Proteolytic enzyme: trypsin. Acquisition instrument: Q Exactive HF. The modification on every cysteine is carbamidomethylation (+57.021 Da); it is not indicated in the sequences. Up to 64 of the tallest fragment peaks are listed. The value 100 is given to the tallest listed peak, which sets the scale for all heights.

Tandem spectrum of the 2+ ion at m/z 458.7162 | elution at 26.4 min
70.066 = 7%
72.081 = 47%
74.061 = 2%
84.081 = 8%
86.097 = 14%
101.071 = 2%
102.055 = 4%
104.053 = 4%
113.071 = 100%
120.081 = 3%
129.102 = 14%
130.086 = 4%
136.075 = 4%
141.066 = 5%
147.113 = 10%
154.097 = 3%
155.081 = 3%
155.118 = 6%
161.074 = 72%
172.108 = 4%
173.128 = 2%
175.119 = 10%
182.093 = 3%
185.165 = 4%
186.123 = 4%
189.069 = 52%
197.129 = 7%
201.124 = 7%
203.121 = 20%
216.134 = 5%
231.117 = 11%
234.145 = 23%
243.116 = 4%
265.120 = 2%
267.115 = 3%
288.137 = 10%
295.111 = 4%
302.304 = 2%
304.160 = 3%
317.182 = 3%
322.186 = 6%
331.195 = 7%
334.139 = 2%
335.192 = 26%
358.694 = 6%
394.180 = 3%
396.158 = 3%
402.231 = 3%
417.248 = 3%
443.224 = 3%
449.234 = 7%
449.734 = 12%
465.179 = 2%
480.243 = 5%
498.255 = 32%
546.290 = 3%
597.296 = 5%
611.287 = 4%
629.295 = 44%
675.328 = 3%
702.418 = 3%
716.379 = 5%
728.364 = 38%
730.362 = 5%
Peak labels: 147.113 -> y1; 234.145 -> y2; 335.192 -> y3; 498.255 -> y4; 629.295 -> y5; 728.364 -> y6; 189.069 -> b2; 288.137 -> b3; 129.102 -> y1-H2O; 130.086 -> y1-NH3; 216.134 -> y2-H2O; 317.182 -> y3-H2O; 480.243 -> y4-H2O; 611.287 -> y5-H2O; 161.074 -> a2; 203.121 -> internal MV-CO; 231.117 -> internal MV; 265.120 -> internal YT; 267.115 -> internal MY-CO; 295.111 -> internal MY; 394.180 -> internal VMY; 396.158 -> internal MYT; 72.081 -> Imm-V; 74.061 -> Imm-T; 84.081 -> Imm-K-NH3; 104.053 -> Imm-M; 136.075 -> Imm-Y
Match: GMVMYTSK
Confidence: 0.99
Chemical formula: C39H65N9O12S2 | Monoisotopic mass: 915.4194 Da | Precursor error: -1.7 ppm | Matched intensity: 63% | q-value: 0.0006 | Residues the ladder does not order: G1-M2